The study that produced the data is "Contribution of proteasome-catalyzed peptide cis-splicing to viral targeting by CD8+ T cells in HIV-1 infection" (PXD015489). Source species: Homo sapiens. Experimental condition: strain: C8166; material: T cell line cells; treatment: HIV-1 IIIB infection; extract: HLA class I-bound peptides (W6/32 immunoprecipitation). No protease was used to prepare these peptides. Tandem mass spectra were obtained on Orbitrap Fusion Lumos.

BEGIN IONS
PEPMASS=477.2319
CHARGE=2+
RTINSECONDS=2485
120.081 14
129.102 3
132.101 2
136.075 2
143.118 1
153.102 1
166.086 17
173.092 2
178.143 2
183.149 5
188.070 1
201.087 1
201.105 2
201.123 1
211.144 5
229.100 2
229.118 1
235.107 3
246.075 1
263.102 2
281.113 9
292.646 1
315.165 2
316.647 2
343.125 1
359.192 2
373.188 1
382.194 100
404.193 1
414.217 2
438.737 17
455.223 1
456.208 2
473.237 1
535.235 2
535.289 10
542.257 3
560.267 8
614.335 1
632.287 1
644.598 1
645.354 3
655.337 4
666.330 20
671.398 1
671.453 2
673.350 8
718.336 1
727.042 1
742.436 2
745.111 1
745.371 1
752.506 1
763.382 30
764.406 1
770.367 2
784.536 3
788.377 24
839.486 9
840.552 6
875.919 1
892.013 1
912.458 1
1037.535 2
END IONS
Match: KADGTSLDF, secure, 99%
Mods: none; Source protein: Outer kinetochore KNL1 complex subunit KNL1 (KNL1, Q8NG31); Residues: 1855-1863; Taxon: Homo sapiens
Assigned peaks: {"F immonium": 120.081, "y(1)": 166.086, "y(2)-18": 263.102, "y(2)": 281.113, "b(3)": 315.165, "int. GTSL": 359.192, "b(5)-18": 455.223, "b(5)-17": 456.208, "b(5)": 473.237, "b(6)-18": 542.257, "b(6)": 560.267, "a(7)": 645.354, "b(7)-18": 655.337, "b(7)": 673.350, "b(8)-18": 770.367, "b(8)": 788.377}